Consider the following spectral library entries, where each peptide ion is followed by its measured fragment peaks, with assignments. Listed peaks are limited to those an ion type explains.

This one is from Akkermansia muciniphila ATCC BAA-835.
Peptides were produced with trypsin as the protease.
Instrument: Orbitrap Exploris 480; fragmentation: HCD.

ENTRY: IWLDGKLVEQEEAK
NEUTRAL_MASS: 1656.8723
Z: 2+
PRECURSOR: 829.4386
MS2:
129.102 ... 100 "y1-H2O"
130.086 ... 23 "y1-NH3"
147.113 ... 54 "y1"
218.150 ... 23 "y2"
272.176 ... 48 "a2"
300.171 ... 89 "b2"
679.861 ... 36 "y12^2+"
680.366 ... 37 "y12^2+ 13C"
713.395 ... 66 "b6"
733.337 ... 27 "y6"
772.907 ... 38 "y13^2+"
773.401 ... 43 "y13^2+ 13C"
820.435 ... 24 "precursor-H2O^2+"
820.932 ... 55 "precursor-NH3^2+"
832.407 ... 28 "y7"
945.486 ... 38 "y8"
1130.607 ... 35 "y10"
1245.633 ... 50 "y11"
1358.722 ... 51 "y12"
Confidence: probable, 90%

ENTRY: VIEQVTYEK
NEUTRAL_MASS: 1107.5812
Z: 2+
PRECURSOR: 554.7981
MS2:
129.102 ... 6 "y1-H2O"
136.075 ... 2 "imm(Y)"
147.113 ... 6 "y1"
185.165 ... 93 "a2"
213.160 ... 25 "b2"
215.138 ... 4 "IE-CO internal"
240.098 ... 7 "EQ-H2O internal"
243.135 ... 5 "IE internal"
258.108 ... 8 "EQ internal"
258.144 ... 4 "y2-H2O"
265.118 ... 2 "TY internal"
276.155 ... 6 "y2"
339.165 ... 5 "EQV-H2O internal"
342.202 ... 3 "b3"
357.178 ... 4 "EQV internal"
371.191 ... 2 "IEQ internal"
394.161 ... 3 "TYE internal"
439.218 ... 18 "y3"
458.224 ... 3 "EQVT internal"
470.257 ... 2 "b4"
493.225 ... 2 "VTYE internal"
540.266 ... 33 "y4"
639.334 ... 22 "y5"
749.382 ... 5 "y6-H2O"
750.365 ... 12 "y6-NH3"
767.394 ... 22 "y6"
878.425 ... 16 "y7-H2O"
896.436 ... 100 "y7"
1009.520 ... 17 "y8"
Confidence: confident, 99%

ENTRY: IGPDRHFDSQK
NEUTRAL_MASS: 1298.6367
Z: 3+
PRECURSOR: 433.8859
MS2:
110.071 ... 15 "imm(H)"
120.081 ... 11 "imm(F)"
129.102 ... 49 "y1-H2O"
130.086 ... 12 "y1-NH3"
147.113 ... 22 "y1"
171.113 ... 9 "b2"
362.203 ... 16 "y3"
377.184 ... 21 "y9^3+"
396.189 ... 9 "y10^3+"
459.234 ... 10 "y7^2+"
477.229 ... 7 "y4"
565.272 ... 25 "y9^2+"
584.774 ... 9 "y10-H2O^2+"
585.270 ... 15 "y10-NH3^2+"
593.783 ... 100 "y10^2+"
768.342 ... 7 "PDRHFD internal"
Confidence: confident, 99%

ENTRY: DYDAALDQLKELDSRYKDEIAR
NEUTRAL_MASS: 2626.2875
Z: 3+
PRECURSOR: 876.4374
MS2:
175.119 ... 11 "y1"
251.103 ... 49 "a2"
279.098 ... 20 "b2"
394.125 ... 51 "b3"
465.161 ... 26 "b4"
488.283 ... 27 "y4"
536.199 ... 26 "b5"
569.304 ... 100 "y9^2+"
649.281 ... 6 "b6"
683.359 ... 10 "y11^2+"
745.398 ... 29 "y19^3+"
747.881 ... 13 "y12^2+"
783.741 ... 26 "y20^3+"
811.929 ... 22 "y13^2+"
838.100 ... 15 "y21^3+"
867.424 ... 8 "b15^2+"
868.473 ... 15 "y14^2+"
870.436 ... 16 "precursor-H2O^3+"
923.986 ... 9 "y15-NH3^2+"
932.500 ... 35 "y15^2+"
981.501 ... 9 "y16-NH3^2+"
990.014 ... 76 "y16^2+"
1046.559 ... 78 "y17^2+"
1073.564 ... 7 "y18-NH3^2+"
1082.079 ... 62 "y18^2+"
1117.597 ... 33 "y19^2+"
1137.599 ... 8 "y9"
1490.695 ... 13 "b13"
Confidence: confident, 99%